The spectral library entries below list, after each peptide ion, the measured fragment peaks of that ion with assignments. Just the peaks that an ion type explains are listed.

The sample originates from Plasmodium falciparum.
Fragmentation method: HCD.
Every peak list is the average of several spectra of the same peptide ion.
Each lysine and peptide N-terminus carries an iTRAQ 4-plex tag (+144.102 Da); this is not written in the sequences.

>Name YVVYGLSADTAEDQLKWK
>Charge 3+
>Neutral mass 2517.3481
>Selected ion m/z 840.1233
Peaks
m=136.076 h=72 = Y immonium
m=145.108 h=53 = intact tag
m=201.124 h=10 = internal LS
m=240.134 h=7 = internal GLS-H2O
m=244.093 h=19 = internal DQ
m=258.145 h=7 = internal GLS
m=263.139 h=12 = internal VY
m=291.215 h=100 = y1
m=308.173 h=39 = b1
m=320.160 h=8 = internal VYG
m=379.247 h=7 = a2
m=407.241 h=44 = b2
m=477.295 h=23 = y2
m=478.315 h=8 = a3
m=495.821 h=7 = y5^2+
m=506.310 h=34 = b3
m=669.374 h=7 = b4
m=703.900 h=8 = y9^2+
m=726.396 h=13 = b5
m=749.493 h=16 = y3
Confidence in the match: very high, 99%